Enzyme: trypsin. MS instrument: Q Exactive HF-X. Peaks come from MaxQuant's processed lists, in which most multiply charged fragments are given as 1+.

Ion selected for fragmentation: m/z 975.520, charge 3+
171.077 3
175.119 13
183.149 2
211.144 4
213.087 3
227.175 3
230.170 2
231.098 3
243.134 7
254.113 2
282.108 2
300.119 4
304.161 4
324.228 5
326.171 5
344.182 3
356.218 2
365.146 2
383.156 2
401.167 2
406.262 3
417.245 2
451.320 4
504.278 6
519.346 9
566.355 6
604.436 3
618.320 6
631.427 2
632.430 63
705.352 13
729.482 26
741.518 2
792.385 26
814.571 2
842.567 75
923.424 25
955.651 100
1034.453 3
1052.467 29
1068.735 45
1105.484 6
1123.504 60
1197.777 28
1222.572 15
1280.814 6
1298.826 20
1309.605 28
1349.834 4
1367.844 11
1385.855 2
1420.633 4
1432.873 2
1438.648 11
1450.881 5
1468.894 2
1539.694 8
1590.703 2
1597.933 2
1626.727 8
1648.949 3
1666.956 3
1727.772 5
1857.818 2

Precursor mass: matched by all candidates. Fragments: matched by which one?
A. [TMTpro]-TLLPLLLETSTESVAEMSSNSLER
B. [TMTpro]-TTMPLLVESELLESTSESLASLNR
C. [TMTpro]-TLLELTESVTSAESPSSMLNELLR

A, i.e. [TMTpro]-TLLPLLLETSTESVAEMSSNSLER. Matched ions (b and y): 26 for A, 2 for B and 4 for C.

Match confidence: confident, 99%
Ions assigned:
y1	175.119
internal LP-CO	183.149
internal LP	211.144
internal ET-H2O	213.087
internal LL	227.175
internal ET	231.098
internal LE	243.134
y2	304.161
internal LLP	324.228
internal LET-H2O	326.171
internal LET	344.182
internal LLE	356.218
b1	406.262
y3	417.245
y4	504.278
b2	519.346
internal PLLLE	566.355
a3	604.436
y5	618.320
b3	632.430
y6	705.352
b4	729.482
y7	792.385
a5	814.571
b5	842.567
y8	923.424
b6	955.651
y9-H2O	1034.453
y9	1052.467
b7	1068.735
y10-H2O	1105.484
y10	1123.504
b8	1197.777
y11	1222.572
b9-H2O	1280.814
b9	1298.826
y12	1309.605
b10-H2O	1367.844
b10	1385.855
y13-H2O	1420.633
y13	1438.648
b11-H2O	1468.894
y14	1539.694
b12-H2O	1597.933
y15	1626.727
y16	1727.772